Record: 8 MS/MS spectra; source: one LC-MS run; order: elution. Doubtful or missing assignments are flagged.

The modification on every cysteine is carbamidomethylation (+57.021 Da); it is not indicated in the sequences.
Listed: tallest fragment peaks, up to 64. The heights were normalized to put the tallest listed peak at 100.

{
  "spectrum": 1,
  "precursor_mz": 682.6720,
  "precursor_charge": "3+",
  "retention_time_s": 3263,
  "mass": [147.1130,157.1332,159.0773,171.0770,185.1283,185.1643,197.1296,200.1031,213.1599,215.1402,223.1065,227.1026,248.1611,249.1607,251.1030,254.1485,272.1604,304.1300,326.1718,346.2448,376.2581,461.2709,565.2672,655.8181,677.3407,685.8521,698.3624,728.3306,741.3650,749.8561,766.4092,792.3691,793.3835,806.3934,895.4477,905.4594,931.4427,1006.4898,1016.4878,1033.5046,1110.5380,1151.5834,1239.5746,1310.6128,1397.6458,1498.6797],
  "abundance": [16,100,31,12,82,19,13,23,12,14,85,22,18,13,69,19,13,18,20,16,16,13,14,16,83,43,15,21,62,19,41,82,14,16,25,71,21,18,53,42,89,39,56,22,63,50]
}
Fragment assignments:
ion	m/z
y1	147.1130
a2	157.1332
internal AS	159.0773
b2	185.1283
internal LT-H2O	197.1296
internal LT	215.1402
internal SY-CO	223.1065
y2	248.1611
internal SY	251.1030
b3-H2O	254.1485
b3	272.1604
y3	376.2581
y11^2	655.8181
y13^2	749.8561
y6	766.4092
y14^2	806.3934
y7	895.4477
y16^2	931.4427
y8-NH3	1006.4898
y9	1110.5380
y10	1239.5746
y11	1310.6128
y12	1397.6458
y13	1498.6797
Putative IDs:
1. LASYLTSAESQEN(deam)QFKTK	medium, 65%
2. LASYLTSAESQENQ(deam)FKTK	very low, 30%

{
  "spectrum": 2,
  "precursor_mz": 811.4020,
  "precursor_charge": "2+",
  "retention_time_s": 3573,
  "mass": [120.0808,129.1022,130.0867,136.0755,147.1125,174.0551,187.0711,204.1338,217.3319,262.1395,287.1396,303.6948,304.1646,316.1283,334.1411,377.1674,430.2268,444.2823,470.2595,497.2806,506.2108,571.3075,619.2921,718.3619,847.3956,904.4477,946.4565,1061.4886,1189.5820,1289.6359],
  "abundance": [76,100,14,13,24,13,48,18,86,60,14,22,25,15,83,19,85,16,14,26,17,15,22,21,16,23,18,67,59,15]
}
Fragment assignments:
ion	m/z
immonium F	120.0808
y1-H2O	129.1022
y1-NH3	130.0867
y1	147.1125
b2	187.0711
y2	262.1395
internal GFV	304.1646
b3-H2O	316.1283
b3	334.1411
y3	377.1674
y4	506.2108
y5	619.2921
y6	718.3619
y7	847.3956
b8	904.4477
y8	946.4565
y9	1061.4886
y10	1189.5820
Putative IDs:
1. EGFVKDVEVIEDDK	high, 99%

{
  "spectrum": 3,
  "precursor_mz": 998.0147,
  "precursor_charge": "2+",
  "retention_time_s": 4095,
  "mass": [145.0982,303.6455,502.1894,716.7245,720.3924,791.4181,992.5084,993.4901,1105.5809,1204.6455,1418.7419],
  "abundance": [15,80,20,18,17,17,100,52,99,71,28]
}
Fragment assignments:
ion	m/z
a2	145.0982
y7	720.3924
y8	791.4181
y10	992.5084
y11	1105.5809
y12	1204.6455
y14	1418.7419
Putative IDs:
1. TAQQFDVVISNASSTQGIK isolated at M+1	fairly high, 90%

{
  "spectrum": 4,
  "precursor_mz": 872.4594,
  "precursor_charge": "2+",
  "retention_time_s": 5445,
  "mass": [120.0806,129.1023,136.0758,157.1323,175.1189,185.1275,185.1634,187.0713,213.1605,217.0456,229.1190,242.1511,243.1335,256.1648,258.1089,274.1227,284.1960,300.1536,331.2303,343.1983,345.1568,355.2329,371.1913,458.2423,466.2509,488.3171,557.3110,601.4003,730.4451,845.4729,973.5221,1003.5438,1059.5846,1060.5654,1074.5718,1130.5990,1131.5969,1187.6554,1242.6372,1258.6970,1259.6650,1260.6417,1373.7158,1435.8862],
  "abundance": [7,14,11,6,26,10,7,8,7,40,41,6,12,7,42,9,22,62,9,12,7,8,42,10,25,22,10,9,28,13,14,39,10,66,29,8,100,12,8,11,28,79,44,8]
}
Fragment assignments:
ion	m/z
internal AL-CO	157.1323
y1	175.1189
internal AL	185.1275
internal DA	187.0713
b2	229.1190
internal LE	243.1335
internal AAL	256.1648
internal DAA	258.1089
b3	300.1536
a4	343.1983
b4	371.1913
y4	488.3171
y5	601.4003
y6	730.4451
y7	845.4729
y8	973.5221
y9	1060.5654
y10	1131.5969
y11-H2O	1242.6372
y11	1260.6417
y12	1373.7158
Putative IDs:
1. LDAALEASQN(deam)ELSLIR	high, 99%

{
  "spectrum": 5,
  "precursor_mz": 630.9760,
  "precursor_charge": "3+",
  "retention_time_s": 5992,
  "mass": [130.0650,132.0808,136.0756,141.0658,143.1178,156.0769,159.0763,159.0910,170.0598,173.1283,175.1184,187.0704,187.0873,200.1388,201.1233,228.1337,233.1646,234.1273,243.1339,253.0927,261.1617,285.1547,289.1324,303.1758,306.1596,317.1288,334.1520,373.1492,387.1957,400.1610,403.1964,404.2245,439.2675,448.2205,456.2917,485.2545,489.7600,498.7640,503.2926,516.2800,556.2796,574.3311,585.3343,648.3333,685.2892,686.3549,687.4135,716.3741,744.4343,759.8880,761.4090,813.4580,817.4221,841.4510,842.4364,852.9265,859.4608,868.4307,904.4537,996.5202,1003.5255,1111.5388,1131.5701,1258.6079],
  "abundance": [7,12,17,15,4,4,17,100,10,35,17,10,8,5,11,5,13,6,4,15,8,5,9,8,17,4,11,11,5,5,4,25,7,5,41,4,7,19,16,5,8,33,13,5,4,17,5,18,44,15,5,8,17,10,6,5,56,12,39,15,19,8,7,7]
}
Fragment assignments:
ion	m/z
a2	159.0763
immonium W	159.0910
internal VT-CO	173.1283
y1	175.1184
b2	187.0704
internal VT	201.1233
internal FL-CO	233.1646
internal DH	253.0927
internal FL	261.1617
y3	303.1758
internal WF-CO	306.1596
internal WF	334.1520
b3	373.1492
y4-NH3	387.1957
internal FDH	400.1610
y4	404.2245
y10-H2O^2	489.7600
y10^2	498.7640
y5	503.2926
y11^2	556.2796
y6	574.3311
y13^2	686.3549
y7	687.4135
y8	744.4343
y14^2	759.8880
y9-H2O	841.4510
y9-NH3	842.4364
y15^2	852.9265
y9	859.4608
y10	996.5202
y11	1111.5388
y12	1258.6079
Putative IDs:
1. GEWFLFDHN(deam)GIAVTGAR	high, 99%

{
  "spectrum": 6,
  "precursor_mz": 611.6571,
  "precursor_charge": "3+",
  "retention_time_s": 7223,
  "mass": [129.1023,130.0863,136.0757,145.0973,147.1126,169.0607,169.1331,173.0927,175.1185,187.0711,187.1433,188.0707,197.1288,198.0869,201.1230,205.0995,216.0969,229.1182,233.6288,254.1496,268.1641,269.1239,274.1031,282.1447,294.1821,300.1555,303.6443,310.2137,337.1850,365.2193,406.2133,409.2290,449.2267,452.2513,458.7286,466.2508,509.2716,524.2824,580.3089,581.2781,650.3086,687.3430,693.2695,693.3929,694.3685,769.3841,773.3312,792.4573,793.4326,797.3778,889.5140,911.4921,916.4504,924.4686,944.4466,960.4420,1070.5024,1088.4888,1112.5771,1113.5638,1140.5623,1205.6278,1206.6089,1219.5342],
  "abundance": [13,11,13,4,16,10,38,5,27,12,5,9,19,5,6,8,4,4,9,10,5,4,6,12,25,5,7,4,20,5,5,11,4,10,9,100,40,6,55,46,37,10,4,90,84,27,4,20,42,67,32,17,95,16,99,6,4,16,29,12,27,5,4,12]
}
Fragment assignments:
ion	m/z
y1-H2O	129.1023
y1-NH3	130.0863
a2	145.0973
y1	147.1126
internal PV-CO	169.1331
b2	173.0927
internal PV	197.1288
internal AGS-H2O	198.0869
internal AGS	216.0969
b3-H2O	268.1641
y6-NH3^2	282.1447
y2	294.1821
internal PVL	310.2137
y3	365.2193
y4	452.2513
y5	509.2716
y6	580.3089
b6	650.3086
y7	693.3929
a7	769.3841
y8	792.4573
b7	797.3778
y9	889.5140
a8	916.4504
b8	944.4466
a10	1112.5771
b10	1140.5623
Putative IDs:
1. ATINVEFFPVLAGSAFK with a sodium ion in place of a proton (+21.982 Da); the site is not settled	fairly high, 90%

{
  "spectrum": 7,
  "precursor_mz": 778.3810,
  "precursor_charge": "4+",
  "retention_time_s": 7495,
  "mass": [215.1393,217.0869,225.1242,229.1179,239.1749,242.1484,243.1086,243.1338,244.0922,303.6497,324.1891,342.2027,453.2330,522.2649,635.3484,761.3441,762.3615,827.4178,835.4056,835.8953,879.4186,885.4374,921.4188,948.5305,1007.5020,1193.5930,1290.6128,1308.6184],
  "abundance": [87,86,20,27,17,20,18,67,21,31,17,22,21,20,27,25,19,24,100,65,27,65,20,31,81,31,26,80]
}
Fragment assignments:
ion	m/z
a2	215.1393
b2-H2O	225.1242
internal VE	229.1179
internal LQ	242.1484
internal GNA	243.1086
b2	243.1338
internal QD	244.0922
b3-H2O	324.1891
b3	342.2027
b4-H2O	453.2330
y4	522.2649
y5	635.3484
b7	827.4178
y14^2	835.4056
y7	879.4186
y8	1007.5020
y10	1193.5930
y11-H2O	1290.6128
y11	1308.6184
Putative IDs:
1. ELVELQDASNGNAVDFVDSVKEDIFAER isolated at M+1	medium, 75%
2. ELVELQDASN(deam)GNAVDFVDSVKEDIFAER	very low, 10%

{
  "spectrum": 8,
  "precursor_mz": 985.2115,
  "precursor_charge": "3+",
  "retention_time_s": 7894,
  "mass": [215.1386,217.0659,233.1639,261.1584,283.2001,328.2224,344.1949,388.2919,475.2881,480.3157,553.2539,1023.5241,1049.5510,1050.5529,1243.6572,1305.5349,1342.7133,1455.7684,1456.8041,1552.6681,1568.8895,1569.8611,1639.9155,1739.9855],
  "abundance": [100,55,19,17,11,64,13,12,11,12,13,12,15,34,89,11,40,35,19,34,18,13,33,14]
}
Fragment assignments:
ion	m/z
b2	215.1386
internal LF-CO	233.1639
internal LF	261.1584
b3	328.2224
y3	388.2919
b4	475.2881
internal PVVAL	480.3157
y11	1243.6572
y12	1342.7133
y14	1568.8895
y15	1639.9155
Putative IDs:
1. TLLFIADDEPVVALLVGNDQVNEVKLK isolated at M+1	fairly high, 90%

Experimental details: Source species: Streptococcus mutans serotype C. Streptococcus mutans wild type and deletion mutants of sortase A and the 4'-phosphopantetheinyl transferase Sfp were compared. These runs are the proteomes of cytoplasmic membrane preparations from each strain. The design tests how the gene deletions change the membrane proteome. Experimental condition: material: cytoplasmic membrane; medium: Terleckyj defined medium; genotype: srtA deletion. The digestion used trypsin. The instrument was Q Exactive HF.